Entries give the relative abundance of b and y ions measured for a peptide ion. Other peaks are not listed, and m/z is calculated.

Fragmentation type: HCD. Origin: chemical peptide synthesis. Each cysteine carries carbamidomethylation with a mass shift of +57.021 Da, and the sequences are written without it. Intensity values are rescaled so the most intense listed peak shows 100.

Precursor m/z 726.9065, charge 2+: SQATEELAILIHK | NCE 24
216.098 | 100% [b2]; 1237.715 | 78% [y11]; 1166.678 | 54% [y10]; 510.340 | 48% [y4]; 284.172 | 45% [y2];
287.135 | 45% [b3]; 619.361 | 45% [y11²⁺]; 694.461 | 45% [y6]; 1065.630 | 39% [y9]; 936.588 | 35% [y8];
807.545 | 30% [y7]; 397.256 | 26% [y3]; 623.424 | 26% [y5]; 388.183 | 20% [b4]; 943.473 | 18% [b9];
830.389 | 17% [b8]; 147.113 | 13% [y1]; 646.268 | 11% [b6]; 1056.557 | 11% [b10]; 759.352 | 10% [b7];
583.843 | 9% [y10²⁺]; 1306.700 | 9% [b12]; 517.225 | 8% [b5]; 1169.641 | 7% [b11]; 683.390 | 6% [y12²⁺];
653.854 | 2% [b12²⁺]

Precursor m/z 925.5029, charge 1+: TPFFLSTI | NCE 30
493.245 | 100% [b4]; 346.176 | 90% [b3]; 606.329 | 43% [b5]; 199.108 | 25% [b2]; 693.361 | 12% [b6];
320.182 | 6% [y3]; 580.334 | 6% [y5]; 824.455 | 6% [y7]

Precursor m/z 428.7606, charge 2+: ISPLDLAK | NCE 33
656.398 | 100% [y6]; 328.703 | 92% [y6²⁺]; 743.430 | 45% [y7]; 559.345 | 43% [y5]; 201.123 | 41% [b2];
446.261 | 41% [y4]; 331.234 | 25% [y3]; 147.113 | 22% [y1]; 411.260 | 19% [b4]; 218.150 | 14% [y2];
526.287 | 8% [b5]; 372.219 | 4% [y7²⁺]; 298.176 | 3% [b3]

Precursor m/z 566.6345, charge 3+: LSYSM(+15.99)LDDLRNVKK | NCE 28
749.390 | 100% [y12²⁺]; 792.906 | 100% [y13²⁺]; 667.858 | 52% [y11²⁺]; 201.123 | 24% [b2]; 379.256 | 14% [y6²⁺];
624.342 | 12% [y10²⁺]; 147.113 | 7% [y1]; 550.825 | 7% [y9²⁺]; 776.395 | 6% [b13²⁺]; 275.208 | 3% [y2];
436.769 | 3% [y7²⁺]; 757.504 | 3% [y6]; 872.531 | 2% [y7]; 987.558 | 2% [y8]

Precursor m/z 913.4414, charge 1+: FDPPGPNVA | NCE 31
651.346 | 100% [y7]; 554.293 | 16% [y6]; 400.219 | 6% [y4]; 824.394 | 4% [b8]; 457.208 | 2% [b4];
360.155 | 1% [b3]